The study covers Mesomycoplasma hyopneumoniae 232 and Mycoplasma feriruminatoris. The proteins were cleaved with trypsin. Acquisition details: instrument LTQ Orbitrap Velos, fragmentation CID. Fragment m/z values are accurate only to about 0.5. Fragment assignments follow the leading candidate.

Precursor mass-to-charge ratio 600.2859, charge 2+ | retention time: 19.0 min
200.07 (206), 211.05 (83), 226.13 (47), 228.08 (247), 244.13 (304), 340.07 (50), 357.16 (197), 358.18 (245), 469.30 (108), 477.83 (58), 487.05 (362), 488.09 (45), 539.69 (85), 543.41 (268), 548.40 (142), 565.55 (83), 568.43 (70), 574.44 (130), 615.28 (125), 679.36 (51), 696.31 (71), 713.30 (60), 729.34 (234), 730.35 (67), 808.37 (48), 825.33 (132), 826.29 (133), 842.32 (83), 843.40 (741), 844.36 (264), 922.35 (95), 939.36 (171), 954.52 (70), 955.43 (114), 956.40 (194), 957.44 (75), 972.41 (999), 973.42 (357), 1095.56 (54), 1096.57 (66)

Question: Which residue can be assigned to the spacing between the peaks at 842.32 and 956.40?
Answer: Subtraction gives 114.08, which matches the residue mass of asparagine (N) (114.04).

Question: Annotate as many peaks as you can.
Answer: 244.13 is y_2 +PK, 358.18 is y_3 +N, 615.28 is y_5 +QE, 729.34 is y_6 +N, 843.40 is y_7 +N, 972.41 is y_8 +E, 543.41 is y_9 2+ +L, 228.08 is b_2 +NL, 357.16 is b_3 +E, 713.30 is b_6 +NNQ, 842.32 is b_7 +E, 956.40 is b_8 +N, 226.13 is y_2-H2O, 469.30 is y_4-H2O, 826.29 is y_7-NH3, 954.52 is y_8-H2O, 955.43 is y_8-NH3, 477.83 is y_8-H2O 2+, 211.05 is b_2-NH3, 340.07 is b_3-NH3, 696.31 is b_6-NH3, 939.36 is b_8-NH3, 200.07 is a_2, 487.05 is y_4 or y_8 2+, 825.33 is b_7-NH3 or y_7-H2O, 730.35 is y_6 13C, 844.36 is y_7 13C, 957.44 is b_8 13C, 973.42 is y_8 13C

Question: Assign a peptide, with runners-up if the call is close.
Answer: NLENNQENPK
Estimated probability: 99%